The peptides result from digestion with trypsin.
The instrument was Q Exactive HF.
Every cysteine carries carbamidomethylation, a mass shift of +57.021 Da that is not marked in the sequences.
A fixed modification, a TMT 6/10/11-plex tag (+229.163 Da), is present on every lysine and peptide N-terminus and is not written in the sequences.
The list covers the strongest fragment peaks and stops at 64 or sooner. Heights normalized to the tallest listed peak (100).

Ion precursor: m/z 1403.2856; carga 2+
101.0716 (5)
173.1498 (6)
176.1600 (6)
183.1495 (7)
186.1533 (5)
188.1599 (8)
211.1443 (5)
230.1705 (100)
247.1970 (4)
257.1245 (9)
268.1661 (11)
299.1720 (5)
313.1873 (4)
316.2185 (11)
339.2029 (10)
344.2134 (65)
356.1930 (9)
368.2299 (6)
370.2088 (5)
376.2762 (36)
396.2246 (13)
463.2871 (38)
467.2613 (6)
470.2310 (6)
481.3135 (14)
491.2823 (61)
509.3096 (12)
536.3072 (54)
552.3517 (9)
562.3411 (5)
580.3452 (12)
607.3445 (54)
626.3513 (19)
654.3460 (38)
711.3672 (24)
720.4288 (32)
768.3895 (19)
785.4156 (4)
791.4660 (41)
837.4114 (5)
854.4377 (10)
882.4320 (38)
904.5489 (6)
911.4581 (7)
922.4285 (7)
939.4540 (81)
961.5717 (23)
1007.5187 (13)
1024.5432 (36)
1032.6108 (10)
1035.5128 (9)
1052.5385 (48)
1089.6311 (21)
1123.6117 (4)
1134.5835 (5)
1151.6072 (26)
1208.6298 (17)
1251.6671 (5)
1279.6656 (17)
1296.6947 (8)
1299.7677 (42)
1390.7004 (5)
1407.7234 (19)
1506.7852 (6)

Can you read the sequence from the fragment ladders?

The precursor, m/z 1403.2856 with charge state 2+, has neutral mass 2804.557 Da.

Start at 19.018 (water plus a proton) and follow the y series from the C-terminus:
y1 376.2762: +357.2584 = K(+229.16)
y2 536.3072: +160.0310 = C(+57.02)
y3 607.3445: +71.0373 = A
y4 720.4288: +113.0843 = L/I
y5 791.4660: +71.0372 = A
y6 904.5489: +113.0829 = L/I
y7 961.5717: +57.0228 = G
y8 1032.6108: +71.0391 = A
y9 1089.6311: +57.0203 = G
y11 1299.7677: +210.1366 = a gap, perhaps L/I + P
What remains between the final y ion and the whole peptide (MH+)? 1505.80 = a gap that this step does not resolve

b series from the N-terminal end, starting value H+ (1.007):
b1 344.2134: +343.2061 = N with the terminal +229.16
b2 491.2823: +147.0689 = F
b3 654.3460: +163.0637 = Y
b4 711.3672: +57.0212 = G
b5 768.3895: +57.0223 = G
b6 882.4320: +114.0425 = N
b7 939.4540: +57.0220 = G
b8 1052.5385: +113.0845 = L/I
b9 1151.6072: +99.0687 = V
b10 1208.6298: +57.0226 = G
b11 1279.6656: +71.0358 = A
b12 1407.7234: +128.0578 = Q
b13 1506.7852: +99.0618 = V

From these steps alone: NFYGGNGLVGAQV[210.1366]GAGLALACK. L = Leu or Ile.

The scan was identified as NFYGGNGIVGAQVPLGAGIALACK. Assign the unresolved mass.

The gap of 210.1366 is PL, calculated 210.137.
The whole peptide comes to 2804.541 Da, against 2804.557 measured.

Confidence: 99%
Matched peaks:
101.0716: immonium Q
183.1495: internal PL-CO
211.1443: internal PL
230.1705: intact tag
257.1245: internal GAQ
268.1661: internal PLG
299.1720: internal AQV
313.1873: internal AGIA
316.2185: a(1)
339.2029: internal PLGA
344.2134: b(1)
356.1930: internal VGAQ
376.2762: y(1)
396.2246: internal AQVP
463.2871: a(2)
491.2823: b(2)
509.3096: internal PLGAGI
536.3072: y(2)
607.3445: y(3)
626.3513: a(3)
654.3460: b(3)
711.3672: b(4)
720.4288: y(4)
768.3895: b(5)
791.4660: y(5)
854.4377: a(6)
882.4320: b(6)
904.5489: y(6)
911.4581: a(7)
922.4285: b(7)-NH3
939.4540: b(7)
961.5717: y(7)
1024.5432: a(8)
1032.6108: y(8)
1035.5128: b(8)-NH3
1052.5385: b(8)
1089.6311: y(9)
1123.6117: a(9)
1134.5835: b(9)-NH3
1151.6072: b(9)
1208.6298: b(10)
1251.6671: a(11)
1279.6656: b(11)
1299.7677: y(11)
1390.7004: b(12)-NH3
1407.7234: b(12)
1506.7852: b(13)